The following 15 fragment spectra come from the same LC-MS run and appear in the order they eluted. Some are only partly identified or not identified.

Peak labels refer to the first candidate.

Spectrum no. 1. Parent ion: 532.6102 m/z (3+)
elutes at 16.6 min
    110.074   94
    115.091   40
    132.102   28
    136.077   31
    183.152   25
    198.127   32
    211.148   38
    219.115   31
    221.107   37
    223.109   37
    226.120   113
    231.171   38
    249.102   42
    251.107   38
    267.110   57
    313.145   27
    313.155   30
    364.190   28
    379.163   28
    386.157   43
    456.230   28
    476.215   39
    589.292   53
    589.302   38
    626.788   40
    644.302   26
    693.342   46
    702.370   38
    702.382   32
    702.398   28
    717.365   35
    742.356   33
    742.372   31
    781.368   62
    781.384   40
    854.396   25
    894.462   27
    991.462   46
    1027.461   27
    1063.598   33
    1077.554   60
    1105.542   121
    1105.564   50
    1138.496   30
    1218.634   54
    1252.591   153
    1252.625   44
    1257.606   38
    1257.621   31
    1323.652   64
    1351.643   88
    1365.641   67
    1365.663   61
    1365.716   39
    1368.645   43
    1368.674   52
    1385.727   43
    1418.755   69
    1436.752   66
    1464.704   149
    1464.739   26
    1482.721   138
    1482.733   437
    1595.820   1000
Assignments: [(1595.820, "p"), (1482.733, "y(12)"), (110.074, "immonium H"), (781.368, "y(6)"), (1365.663, "b(11)"), (1218.634, "b(10)"), (1368.674, "y(11)-NH3"), (693.342, "y(11)^2+"), (476.215, "internal PQSY"), (589.302, "b(5)"), (231.171, "y(2)"), (211.148, "b(2)"), (717.365, "y(6)-CH4SO"), (702.382, "b(6)"), (136.077, "immonium Y"), (1257.621, "y(10)"), (379.163, "internal QSY"), (132.102, "y(1)"), (364.190, "internal SYL"), (894.462, "y(7)"), (1464.739, "b(12)"), (644.302, "y(5)"), (183.152, "a(2)")]
Sequence: LPQSYLIHEHM(ox)VI [confident]
PTMs: oxidation on M11 | Chemical formula: C73H114N18O20S | Protein's organism: Homo sapiens | Residues whose order the peaks leave open: S4-Y5, E9-H10

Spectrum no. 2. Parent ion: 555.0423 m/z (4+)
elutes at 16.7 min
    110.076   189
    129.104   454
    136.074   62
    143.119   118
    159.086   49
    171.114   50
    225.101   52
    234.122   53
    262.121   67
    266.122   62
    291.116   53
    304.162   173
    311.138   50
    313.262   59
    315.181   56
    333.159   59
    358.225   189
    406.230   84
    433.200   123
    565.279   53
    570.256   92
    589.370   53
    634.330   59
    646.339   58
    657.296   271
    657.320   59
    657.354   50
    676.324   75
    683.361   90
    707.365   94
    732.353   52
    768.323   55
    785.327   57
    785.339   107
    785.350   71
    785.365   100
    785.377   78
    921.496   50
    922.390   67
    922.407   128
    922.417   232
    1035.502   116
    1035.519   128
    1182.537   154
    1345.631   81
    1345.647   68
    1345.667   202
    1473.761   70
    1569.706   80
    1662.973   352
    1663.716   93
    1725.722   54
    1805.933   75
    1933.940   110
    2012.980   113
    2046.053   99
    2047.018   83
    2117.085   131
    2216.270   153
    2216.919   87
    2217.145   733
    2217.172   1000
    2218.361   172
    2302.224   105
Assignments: [(2217.172, "p"), (657.296, "y(5)"), (922.417, "y(7)"), (304.162, "y(2)"), (433.200, "y(3)"), (143.119, "a(2)"), (1035.502, "y(8)"), (1933.940, "y(15)"), (570.256, "y(4)"), (2047.018, "y(16)"), (1345.631, "y(10)"), (785.350, "y(6)"), (136.074, "immonium Y"), (768.323, "y(6)-NH3"), (171.114, "b(2)")]
Sequence: VALKNFAKYFLHQSHEER [confident]
PTMs: none | Chemical formula: C102H153N29O27 | Protein's organism: Homo sapiens | Residues whose order the peaks leave open: V1-A2, K4-K8, Y9-F10, E17-R18

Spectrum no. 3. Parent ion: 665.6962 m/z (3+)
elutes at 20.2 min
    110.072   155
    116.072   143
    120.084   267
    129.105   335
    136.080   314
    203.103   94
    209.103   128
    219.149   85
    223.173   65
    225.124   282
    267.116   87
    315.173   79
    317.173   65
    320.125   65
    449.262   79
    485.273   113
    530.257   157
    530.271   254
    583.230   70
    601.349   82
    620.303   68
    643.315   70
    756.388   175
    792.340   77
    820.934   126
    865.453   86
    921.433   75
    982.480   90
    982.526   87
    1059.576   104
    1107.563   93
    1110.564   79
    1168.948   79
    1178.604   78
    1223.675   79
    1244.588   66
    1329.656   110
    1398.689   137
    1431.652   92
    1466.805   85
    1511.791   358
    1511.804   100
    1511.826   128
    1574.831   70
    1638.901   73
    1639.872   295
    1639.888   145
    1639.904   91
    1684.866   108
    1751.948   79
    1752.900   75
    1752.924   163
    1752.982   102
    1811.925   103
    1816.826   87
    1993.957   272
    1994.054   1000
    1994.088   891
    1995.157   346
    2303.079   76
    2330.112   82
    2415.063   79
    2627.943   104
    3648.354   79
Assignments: [(1511.791, "y(13)"), (1639.872, "y(14)"), (225.124, "b(2)-H2O"), (530.271, "y(5)"), (756.388, "y(13)^2+"), (1752.924, "y(15)"), (110.072, "immonium H"), (116.072, "y(1)"), (1398.689, "y(12)"), (1244.588, "y(11)-NH3")]
Sequence: (ac)-SILKIHAREIFDSRGNP [fairly confident]
PTMs: acetylation on the N-terminus | Chemical formula: C88H143N27O26 | Protein's organism: Homo sapiens | Residues whose order the peaks leave open: S1-I2, H6-D12, S13-N16

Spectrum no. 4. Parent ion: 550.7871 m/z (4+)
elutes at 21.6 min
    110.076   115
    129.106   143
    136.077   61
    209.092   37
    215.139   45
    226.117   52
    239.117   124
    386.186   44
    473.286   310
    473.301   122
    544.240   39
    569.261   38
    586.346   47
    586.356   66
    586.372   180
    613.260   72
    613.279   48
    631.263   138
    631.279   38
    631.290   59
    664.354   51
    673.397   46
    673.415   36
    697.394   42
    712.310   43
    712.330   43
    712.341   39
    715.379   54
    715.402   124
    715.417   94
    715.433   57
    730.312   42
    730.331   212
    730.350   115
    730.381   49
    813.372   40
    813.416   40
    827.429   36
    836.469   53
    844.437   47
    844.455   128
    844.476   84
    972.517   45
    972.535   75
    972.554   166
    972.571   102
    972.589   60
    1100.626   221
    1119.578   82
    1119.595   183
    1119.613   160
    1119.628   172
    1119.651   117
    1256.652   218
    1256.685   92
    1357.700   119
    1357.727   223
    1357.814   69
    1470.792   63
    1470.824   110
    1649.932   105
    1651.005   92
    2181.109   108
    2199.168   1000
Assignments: [(473.286, "y(4)"), (1357.727, "y(11)"), (730.331, "b(7)"), (586.372, "y(5)"), (972.554, "y(8)"), (1119.613, "y(9)"), (631.263, "b(6)"), (844.455, "y(7)"), (715.417, "y(6)"), (1256.685, "y(10)"), (613.260, "b(6)-H2O"), (1470.792, "y(12)"), (386.186, "internal THF"), (712.330, "b(7)-H2O"), (697.394, "y(6)-H2O"), (544.240, "b(5)"), (827.429, "y(7)-NH3")]
Sequence: DGNKESVITHFKEEIGRLQ [confident]
PTMs: none | Chemical formula: C95H154N28O32 | Protein's organism: Homo sapiens | Residues whose order the peaks leave open: D1-E5, G16-Q19

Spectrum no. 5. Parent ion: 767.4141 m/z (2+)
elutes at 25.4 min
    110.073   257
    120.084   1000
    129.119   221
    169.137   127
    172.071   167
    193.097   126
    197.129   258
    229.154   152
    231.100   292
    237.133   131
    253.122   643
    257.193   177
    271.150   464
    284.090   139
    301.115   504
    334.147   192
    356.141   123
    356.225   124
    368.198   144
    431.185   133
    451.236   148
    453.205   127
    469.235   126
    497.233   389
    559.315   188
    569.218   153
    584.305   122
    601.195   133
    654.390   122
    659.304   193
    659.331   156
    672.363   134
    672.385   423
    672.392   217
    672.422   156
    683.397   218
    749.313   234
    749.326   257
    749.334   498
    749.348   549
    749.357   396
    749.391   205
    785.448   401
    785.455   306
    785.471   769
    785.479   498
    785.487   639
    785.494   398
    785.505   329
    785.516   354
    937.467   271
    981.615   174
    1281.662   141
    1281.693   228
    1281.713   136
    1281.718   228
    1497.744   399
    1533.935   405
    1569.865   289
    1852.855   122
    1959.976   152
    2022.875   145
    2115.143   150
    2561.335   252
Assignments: [(120.084, "immonium F"), (253.122, "y(2)"), (749.348, "y(7)"), (785.479, "b(7)"), (672.392, "b(6)"), (559.315, "b(5)"), (981.615, "b(9)"), (1281.713, "b(12)"), (654.390, "b(6)-H2O")]
Sequence: KTTVELLPVNGEFS [fairly confident]
PTMs: none | Chemical formula: C69H112N16O23 | Protein's organism: Homo sapiens | Residues whose order the peaks leave open: K1-E5, P8-V9, N10-E12, F13-S14

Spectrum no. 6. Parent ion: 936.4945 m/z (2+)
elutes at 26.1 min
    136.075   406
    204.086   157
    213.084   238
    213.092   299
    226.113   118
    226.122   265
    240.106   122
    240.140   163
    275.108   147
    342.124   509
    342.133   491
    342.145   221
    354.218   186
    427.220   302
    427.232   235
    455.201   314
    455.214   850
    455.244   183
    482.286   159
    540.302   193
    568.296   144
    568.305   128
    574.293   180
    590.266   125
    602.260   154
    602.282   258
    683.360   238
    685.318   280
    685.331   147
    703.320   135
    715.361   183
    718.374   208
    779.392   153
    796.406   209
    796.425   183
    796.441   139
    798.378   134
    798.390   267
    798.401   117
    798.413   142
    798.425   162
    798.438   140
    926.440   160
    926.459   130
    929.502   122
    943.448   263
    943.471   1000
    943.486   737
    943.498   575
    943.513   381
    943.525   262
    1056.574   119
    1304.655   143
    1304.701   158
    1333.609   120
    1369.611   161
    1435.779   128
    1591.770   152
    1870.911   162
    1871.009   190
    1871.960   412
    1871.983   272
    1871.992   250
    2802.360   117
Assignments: [(455.214, "b(4)"), (943.486, "y(8)"), (427.220, "a(4)"), (1871.983, "p"), (718.374, "y(6)"), (540.302, "a(5)"), (715.361, "b(6)"), (1304.701, "y(11)"), (568.296, "b(5)"), (926.459, "y(8)-NH3"), (929.502, "b(8)"), (1056.574, "y(9)"), (798.401, "b(7)-H2O")]
Sequence: IPDEIFTIPQKQSNLE [fairly confident]
PTMs: none | Chemical formula: C84H134N20O28 | Protein's organism: Homo sapiens | Residues whose order the peaks leave open: I1-E4, P9-Q10, K11-E16

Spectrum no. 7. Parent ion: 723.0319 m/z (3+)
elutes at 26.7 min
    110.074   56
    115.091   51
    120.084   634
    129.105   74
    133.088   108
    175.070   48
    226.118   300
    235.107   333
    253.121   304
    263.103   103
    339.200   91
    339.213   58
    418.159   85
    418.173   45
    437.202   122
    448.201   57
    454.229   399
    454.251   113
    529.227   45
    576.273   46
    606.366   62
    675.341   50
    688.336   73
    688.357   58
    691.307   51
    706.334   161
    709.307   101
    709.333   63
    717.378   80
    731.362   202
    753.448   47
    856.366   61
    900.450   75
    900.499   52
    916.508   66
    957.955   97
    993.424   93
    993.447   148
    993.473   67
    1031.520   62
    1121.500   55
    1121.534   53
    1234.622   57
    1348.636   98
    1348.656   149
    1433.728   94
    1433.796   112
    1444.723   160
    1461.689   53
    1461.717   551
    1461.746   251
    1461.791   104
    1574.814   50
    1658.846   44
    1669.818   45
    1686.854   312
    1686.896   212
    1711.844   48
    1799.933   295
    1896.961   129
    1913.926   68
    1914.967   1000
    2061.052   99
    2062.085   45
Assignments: [(235.107, "y(2)-H2O"), (253.121, "y(2)"), (1461.746, "b(12)"), (1686.896, "b(14)"), (1444.723, "b(12)-NH3"), (1348.656, "b(11)"), (993.447, "b(8)"), (1896.961, "b(16)-H2O"), (709.307, "b(6)"), (418.159, "b(4)"), (717.378, "p-NH3^3+"), (688.357, "y(6)-H2O"), (448.201, "internal YFH"), (1234.622, "b(10)"), (110.074, "immonium H"), (1121.534, "b(9)"), (900.499, "b(15)^2+"), (691.307, "b(6)-H2O"), (175.070, "a(2)"), (529.227, "b(5)-NH3"), (2062.085, "b(17)")]
Sequence: DSNTKYFHKLNIPKLDFS [fairly confident]
PTMs: none | Chemical formula: C100H151N25O29 | Protein's organism: Homo sapiens | Residues whose order the peaks leave open: D1-T4, K5-Y6, F7-H8, P13-K14

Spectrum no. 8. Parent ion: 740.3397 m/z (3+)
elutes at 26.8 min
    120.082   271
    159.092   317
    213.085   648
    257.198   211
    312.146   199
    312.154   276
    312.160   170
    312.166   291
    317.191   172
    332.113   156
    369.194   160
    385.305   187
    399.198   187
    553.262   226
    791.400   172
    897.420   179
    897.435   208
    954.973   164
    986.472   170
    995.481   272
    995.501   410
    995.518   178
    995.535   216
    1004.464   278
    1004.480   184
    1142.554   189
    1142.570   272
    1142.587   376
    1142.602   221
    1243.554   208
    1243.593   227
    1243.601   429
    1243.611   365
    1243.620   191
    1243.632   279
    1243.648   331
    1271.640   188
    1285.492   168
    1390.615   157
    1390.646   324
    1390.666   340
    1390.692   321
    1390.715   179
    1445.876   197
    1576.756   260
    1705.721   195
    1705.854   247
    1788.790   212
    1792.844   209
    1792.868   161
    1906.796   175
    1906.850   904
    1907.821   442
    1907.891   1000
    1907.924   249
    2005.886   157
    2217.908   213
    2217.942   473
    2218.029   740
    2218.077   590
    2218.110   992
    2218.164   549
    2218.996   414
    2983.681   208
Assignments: [(213.085, "b(2)"), (1907.821, "y(16)"), (2218.996, "p"), (1243.611, "y(11)"), (1390.666, "y(12)"), (159.092, "immonium W"), (312.154, "b(3)"), (120.082, "immonium F"), (1576.756, "y(13)"), (1792.844, "y(15)")]
Sequence: DPVDSEWFGFYRSGQAKET [fairly confident]
PTMs: none | Chemical formula: C100H139N25O33 | Protein's organism: Homo sapiens | Residues whose order the peaks leave open: D1-P2, S5-E6, G9-T19

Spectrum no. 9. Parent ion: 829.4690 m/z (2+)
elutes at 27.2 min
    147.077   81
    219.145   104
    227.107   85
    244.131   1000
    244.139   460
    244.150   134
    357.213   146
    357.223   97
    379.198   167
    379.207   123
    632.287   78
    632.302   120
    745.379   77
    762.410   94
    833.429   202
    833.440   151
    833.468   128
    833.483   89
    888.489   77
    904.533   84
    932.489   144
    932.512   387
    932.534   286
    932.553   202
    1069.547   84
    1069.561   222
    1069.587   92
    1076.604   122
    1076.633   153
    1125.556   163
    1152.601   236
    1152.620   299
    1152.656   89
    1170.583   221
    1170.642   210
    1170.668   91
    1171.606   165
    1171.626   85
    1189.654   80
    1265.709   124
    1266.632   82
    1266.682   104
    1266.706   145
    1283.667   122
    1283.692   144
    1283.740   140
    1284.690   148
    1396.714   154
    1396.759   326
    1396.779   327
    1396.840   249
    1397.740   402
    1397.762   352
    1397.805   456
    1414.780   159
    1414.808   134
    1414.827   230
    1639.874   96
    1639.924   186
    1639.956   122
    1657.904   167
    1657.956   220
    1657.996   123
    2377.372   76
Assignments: [(244.131, "y(2)"), (932.512, "b(10)-H2O"), (1397.762, "b(14)-NH3"), (1396.779, "b(14)-H2O"), (1170.642, "b(12)-H2O"), (379.198, "b(4)-NH3"), (1171.606, "b(12)-NH3"), (833.440, "b(9)-H2O"), (1284.690, "b(13)-NH3"), (357.213, "y(3)"), (1283.692, "b(13)-H2O"), (1414.808, "b(14)"), (762.410, "b(8)-H2O"), (1069.587, "b(11)-H2O"), (227.107, "y(2)-NH3"), (147.077, "y(1)")]
Sequence: QPLGPSSLAVHTILPQ [tentative]

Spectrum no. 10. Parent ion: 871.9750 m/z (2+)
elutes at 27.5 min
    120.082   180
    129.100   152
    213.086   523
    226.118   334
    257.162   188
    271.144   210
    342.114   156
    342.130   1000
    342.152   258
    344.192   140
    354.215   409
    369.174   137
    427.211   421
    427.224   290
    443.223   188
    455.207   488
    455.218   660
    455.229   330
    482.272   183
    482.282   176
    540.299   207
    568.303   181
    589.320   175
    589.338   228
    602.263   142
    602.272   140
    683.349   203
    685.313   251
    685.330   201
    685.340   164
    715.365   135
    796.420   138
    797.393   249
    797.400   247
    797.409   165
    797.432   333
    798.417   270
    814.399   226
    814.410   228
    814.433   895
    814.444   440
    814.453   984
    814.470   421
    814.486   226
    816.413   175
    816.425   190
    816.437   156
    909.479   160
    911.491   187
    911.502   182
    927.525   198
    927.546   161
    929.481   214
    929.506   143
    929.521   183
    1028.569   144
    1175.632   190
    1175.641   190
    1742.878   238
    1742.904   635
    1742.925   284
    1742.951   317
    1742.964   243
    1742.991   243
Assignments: [(342.130, "internal PDE"), (455.218, "b(4)"), (814.444, "y(7)"), (354.215, "internal PQK"), (1742.925, "p"), (798.417, "b(7)-H2O"), (589.338, "y(5)"), (683.349, "internal PQKQSN"), (927.525, "y(8)"), (1175.641, "y(10)"), (443.223, "y(4)-H2O"), (911.491, "b(8)-H2O"), (482.272, "internal PQKQ"), (568.303, "b(5)"), (120.082, "immonium F"), (816.413, "b(7)"), (797.409, "y(7)-NH3"), (1028.569, "y(9)"), (929.506, "b(8)"), (344.192, "internal KQS"), (796.420, "y(7)-H2O"), (715.365, "b(6)")]
Sequence: IPDEIFTIPQKQSNL [fairly confident]
PTMs: none | Chemical formula: C79H127N19O25 | Protein's organism: Homo sapiens | Residues whose order the peaks leave open: I1-E4, P9-Q10, K11-L15

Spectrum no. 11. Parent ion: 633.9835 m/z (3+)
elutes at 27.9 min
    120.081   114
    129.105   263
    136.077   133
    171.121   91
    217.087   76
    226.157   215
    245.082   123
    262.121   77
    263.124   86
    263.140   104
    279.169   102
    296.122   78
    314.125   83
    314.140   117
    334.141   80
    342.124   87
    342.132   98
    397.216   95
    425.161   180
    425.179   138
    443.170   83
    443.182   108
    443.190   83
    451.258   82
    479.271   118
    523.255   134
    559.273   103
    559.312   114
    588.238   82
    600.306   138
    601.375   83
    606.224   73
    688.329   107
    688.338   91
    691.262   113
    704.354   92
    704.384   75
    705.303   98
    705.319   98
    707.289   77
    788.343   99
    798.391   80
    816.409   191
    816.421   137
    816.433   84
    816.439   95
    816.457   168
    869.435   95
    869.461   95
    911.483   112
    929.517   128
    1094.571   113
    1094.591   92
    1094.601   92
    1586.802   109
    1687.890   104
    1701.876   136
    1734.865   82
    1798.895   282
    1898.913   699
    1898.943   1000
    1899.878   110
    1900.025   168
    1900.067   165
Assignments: [(1798.895, "y(15)"), (425.161, "b(4)-H2O"), (600.306, "y(15)^3+"), (136.077, "immonium Y"), (314.140, "b(3)"), (120.081, "immonium F"), (1586.802, "y(13)"), (443.182, "b(4)"), (688.329, "internal PKAFDE"), (279.169, "y(2)"), (788.343, "b(7)-H2O"), (342.132, "internal PDE"), (869.435, "y(7)"), (1094.591, "y(9)"), (1734.865, "b(15)"), (798.391, "y(6)"), (334.141, "internal AFD"), (296.122, "b(3)-H2O"), (707.289, "b(6)")]
Sequence: TPDETYVPKAFDEKLF [confident]
PTMs: none | Chemical formula: C89H130N18O28 | Protein's organism: Bos taurus | Residues whose order the peaks leave open: P2-D3, T5-Y6, P8-K9, F11-K14

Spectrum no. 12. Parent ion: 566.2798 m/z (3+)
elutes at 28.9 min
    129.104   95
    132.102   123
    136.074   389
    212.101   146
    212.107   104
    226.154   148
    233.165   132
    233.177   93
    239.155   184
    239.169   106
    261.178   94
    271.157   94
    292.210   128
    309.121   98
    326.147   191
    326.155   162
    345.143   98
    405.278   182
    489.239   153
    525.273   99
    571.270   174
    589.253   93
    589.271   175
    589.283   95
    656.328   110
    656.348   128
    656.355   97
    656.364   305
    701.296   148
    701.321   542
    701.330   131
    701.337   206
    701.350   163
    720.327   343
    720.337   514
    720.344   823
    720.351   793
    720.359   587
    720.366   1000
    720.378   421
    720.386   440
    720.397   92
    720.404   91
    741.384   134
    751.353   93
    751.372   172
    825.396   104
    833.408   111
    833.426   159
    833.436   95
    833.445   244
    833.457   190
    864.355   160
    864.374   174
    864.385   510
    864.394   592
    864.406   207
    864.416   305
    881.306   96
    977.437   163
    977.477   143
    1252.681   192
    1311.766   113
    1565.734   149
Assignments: [(720.359, "y(6)"), (701.321, "b(6)"), (864.385, "b(7)"), (136.074, "immonium Y"), (656.364, "y(6)-CH4SO"), (833.445, "y(7)"), (701.337, "b(12)-NH3^2+"), (326.147, "internal PNN"), (1565.734, "b(13)"), (977.477, "b(8)"), (233.165, "a(2)"), (132.102, "y(1)")]
Sequence: IFDPNNYLPKESM(ox)L [fairly confident]
PTMs: oxidation on M13 | Chemical formula: C77H117N17O24S | Protein's organism: Homo sapiens | Residues whose order the peaks leave open: I1-N6, P9-M13

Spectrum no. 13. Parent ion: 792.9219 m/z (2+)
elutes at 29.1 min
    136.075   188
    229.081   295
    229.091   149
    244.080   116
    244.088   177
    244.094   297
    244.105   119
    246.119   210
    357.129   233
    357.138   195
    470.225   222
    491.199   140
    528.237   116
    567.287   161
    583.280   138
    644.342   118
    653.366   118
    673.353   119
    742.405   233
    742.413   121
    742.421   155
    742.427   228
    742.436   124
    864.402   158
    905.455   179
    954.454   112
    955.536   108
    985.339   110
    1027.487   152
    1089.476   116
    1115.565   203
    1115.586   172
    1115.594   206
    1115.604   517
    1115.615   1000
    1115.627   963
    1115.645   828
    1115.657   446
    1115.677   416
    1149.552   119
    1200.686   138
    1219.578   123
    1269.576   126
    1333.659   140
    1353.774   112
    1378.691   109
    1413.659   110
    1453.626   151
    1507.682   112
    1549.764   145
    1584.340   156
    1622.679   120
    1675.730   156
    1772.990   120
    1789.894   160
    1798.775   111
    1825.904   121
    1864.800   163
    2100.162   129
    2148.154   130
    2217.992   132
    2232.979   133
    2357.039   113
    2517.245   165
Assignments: [(1115.615, "y(11)"), (229.081, "b(2)"), (470.225, "b(4)"), (357.138, "b(3)"), (136.075, "immonium Y"), (567.287, "b(5)"), (742.421, "y(8)")]
Sequence: (ac)-ADQIPLYPVRSAAAA [fairly confident]
PTMs: acetylation on the N-terminus | Chemical formula: C71H113N19O22 | Protein's organism: Homo sapiens | Residues whose order the peaks leave open: A1-D2, L6-Y7, P8-A15

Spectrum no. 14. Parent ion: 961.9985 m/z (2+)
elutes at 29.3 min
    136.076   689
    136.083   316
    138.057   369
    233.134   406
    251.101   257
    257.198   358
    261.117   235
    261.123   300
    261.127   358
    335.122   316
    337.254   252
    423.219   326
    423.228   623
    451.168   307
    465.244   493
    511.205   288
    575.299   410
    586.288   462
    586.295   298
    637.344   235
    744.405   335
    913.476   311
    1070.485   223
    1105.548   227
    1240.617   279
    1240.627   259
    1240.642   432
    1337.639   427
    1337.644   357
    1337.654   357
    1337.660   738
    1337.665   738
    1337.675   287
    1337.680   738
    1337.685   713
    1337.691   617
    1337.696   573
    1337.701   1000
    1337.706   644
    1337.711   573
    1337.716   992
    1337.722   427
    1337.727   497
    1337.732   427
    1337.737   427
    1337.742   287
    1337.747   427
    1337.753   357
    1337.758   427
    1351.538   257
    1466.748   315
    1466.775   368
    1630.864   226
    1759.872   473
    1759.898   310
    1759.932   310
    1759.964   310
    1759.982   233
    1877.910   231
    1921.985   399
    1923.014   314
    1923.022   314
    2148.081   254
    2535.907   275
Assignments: [(136.076, "immonium Y"), (1337.696, "y(13)"), (586.288, "b(5)"), (1240.642, "y(12)"), (744.405, "y(7)"), (1466.748, "y(14)"), (1759.898, "y(17)"), (261.123, "b(2)")]
Sequence: YPPVEPPAAAWGEIRNVG [fairly confident]
PTMs: none | Chemical formula: C89H131N23O25 | Protein's organism: Homo sapiens | Residues whose order the peaks leave open: P3-V4, P7-W11, G12-G18

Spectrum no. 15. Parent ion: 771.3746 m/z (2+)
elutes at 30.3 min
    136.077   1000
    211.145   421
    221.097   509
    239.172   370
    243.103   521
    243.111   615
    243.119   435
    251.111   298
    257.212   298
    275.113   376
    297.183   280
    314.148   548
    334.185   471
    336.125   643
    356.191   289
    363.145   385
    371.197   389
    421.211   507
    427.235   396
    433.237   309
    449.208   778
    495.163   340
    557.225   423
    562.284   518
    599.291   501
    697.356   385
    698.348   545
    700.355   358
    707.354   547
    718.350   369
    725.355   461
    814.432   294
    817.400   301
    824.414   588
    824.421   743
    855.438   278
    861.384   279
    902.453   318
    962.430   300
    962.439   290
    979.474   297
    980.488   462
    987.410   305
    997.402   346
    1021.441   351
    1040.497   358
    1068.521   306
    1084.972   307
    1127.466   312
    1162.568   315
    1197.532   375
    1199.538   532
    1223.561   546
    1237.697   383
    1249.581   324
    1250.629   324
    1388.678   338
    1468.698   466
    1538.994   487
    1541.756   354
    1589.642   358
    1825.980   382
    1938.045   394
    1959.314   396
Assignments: [(136.077, "immonium Y"), (449.208, "b(4)"), (824.421, "b(7)"), (314.148, "internal NQA"), (707.354, "b(6)-H2O"), (562.284, "b(5)"), (421.211, "a(4)"), (725.355, "b(6)"), (363.145, "y(4)"), (697.356, "a(6)"), (718.350, "y(7)"), (1541.756, "p"), (1250.629, "b(11)"), (1162.568, "b(10)-NH3"), (817.400, "y(8)"), (962.439, "y(9)-H2O"), (356.191, "internal INQ")]
Sequence: LDYGIYVINQAGDT [fairly confident]
PTMs: none | Chemical formula: C69H104N16O24 | Protein's organism: Homo sapiens | Residues whose order the peaks leave open: L1-G4, I8-Q10, G12-T14

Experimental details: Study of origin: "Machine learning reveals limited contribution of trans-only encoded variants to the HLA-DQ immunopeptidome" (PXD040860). This sample is of Homo sapiens origin. HLA-DQ-bound peptides were purified with an HLA-DQ-specific antibody from 16 HLA-homozygous B lymphoblastoid cell lines covering 14 frequent HLA-DQ molecules. The data were used to train and evaluate a peptide presentation predictor and to test whether trans-only HLA-DQ alpha/beta variants contribute to the HLA-DQ immunopeptidome. Each cell line's eluate was fractionated by reversed-phase HPLC, and each fraction was run separately. Recorded for this sample: run type: fraction series; strain: IHW09072; material: HLA-homozygous B lymphoblastoid cells; medium: RPMI with 15% fetal bovine serum and sodium pyruvate; extract: HLA-DQ-bound peptides (SPVL3 antibody affinity eluate); fraction: RP-HPLC fraction 23. These peptides were analyzed without prior protease digestion. Spectra were acquired on TripleTOF 5600.